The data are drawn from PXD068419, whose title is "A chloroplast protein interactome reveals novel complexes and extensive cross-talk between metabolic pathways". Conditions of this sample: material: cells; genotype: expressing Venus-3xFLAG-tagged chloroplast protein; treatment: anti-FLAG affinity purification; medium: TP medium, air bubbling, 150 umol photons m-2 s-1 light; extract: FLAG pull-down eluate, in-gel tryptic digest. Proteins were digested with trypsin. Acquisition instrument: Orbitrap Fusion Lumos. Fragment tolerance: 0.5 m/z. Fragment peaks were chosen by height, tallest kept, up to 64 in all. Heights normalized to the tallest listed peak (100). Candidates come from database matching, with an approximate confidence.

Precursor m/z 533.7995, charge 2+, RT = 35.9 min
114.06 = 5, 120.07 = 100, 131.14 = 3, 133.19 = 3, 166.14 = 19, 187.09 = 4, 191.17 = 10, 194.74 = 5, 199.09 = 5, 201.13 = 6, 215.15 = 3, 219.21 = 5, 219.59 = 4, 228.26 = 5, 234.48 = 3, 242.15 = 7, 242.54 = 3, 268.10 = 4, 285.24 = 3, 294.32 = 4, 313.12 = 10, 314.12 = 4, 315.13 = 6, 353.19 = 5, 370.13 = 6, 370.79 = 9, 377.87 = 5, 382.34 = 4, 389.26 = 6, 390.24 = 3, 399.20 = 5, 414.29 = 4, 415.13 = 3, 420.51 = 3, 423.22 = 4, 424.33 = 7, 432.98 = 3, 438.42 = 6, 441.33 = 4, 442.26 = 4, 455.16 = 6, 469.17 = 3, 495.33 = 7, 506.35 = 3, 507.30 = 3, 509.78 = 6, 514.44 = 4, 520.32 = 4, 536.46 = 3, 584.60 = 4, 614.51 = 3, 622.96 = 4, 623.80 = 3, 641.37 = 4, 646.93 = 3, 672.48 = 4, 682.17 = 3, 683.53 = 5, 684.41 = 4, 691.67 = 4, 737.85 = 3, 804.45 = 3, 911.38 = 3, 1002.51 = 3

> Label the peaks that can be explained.
120.07: imm. F, 166.14: y1, 313.12: y2, 424.33: b4-H2O, 495.33: y4-NH3, 683.53: b6, 442.26: b4, 187.09: a2, 215.15: b2

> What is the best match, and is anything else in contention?
ITVQLQAFF, probability 99%

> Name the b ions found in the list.
b2, b4 and b6.

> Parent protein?
Small ribosomal subunit protein eS19 (CHLRE_02g106600v5, A8I403), residues 142 to 150.

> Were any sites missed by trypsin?
No, none.